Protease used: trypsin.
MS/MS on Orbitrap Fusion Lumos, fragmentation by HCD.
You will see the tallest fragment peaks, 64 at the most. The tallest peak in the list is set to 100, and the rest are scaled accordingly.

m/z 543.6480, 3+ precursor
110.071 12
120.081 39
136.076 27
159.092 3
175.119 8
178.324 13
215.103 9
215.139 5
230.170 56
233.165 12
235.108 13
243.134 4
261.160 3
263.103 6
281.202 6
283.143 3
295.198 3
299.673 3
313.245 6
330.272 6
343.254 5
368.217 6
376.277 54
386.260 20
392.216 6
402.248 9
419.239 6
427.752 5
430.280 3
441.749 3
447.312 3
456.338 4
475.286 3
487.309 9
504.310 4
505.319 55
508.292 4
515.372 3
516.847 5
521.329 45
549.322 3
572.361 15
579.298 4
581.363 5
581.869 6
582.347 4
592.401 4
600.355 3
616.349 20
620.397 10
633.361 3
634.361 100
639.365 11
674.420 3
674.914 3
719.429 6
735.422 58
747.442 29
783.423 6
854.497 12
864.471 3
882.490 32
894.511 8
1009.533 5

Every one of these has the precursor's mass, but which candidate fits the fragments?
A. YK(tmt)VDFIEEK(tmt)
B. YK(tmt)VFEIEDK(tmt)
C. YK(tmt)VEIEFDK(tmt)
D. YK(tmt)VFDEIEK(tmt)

A, YK(tmt)VDFIEEK(tmt). The b and y ions that match come to 12 for A, 4 for B, 4 for C and 8 for D.

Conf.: 0.99
Annotation: y1 = 376.277 | y2 = 505.319 | y3 = 634.361 | y4 = 747.442 | y5 = 894.511 | y6 = 1009.533 | b2 = 521.329 | b3 = 620.397 | b4 = 735.422 | b4++ = 368.217 | b5 = 882.490 | b5++ = 441.749 | y2-H2O = 487.309 | y3-H2O = 616.349 | b5-H2O = 864.471 | a3 = 592.401 | a5 = 854.497 | int(VD) = 215.103 | int(IE-CO) = 215.139 | int(FI-CO) = 233.165 | int(DF-CO) = 235.108 | int(IE) = 243.134 | int(FI) = 261.160 | int(DF) = 263.103 | int(K(tmt)VD) = 572.361 | int(K(tmt)VDF) = 719.429 | Imm-F = 120.081 | Imm-Y = 136.076 | tag ion = 230.170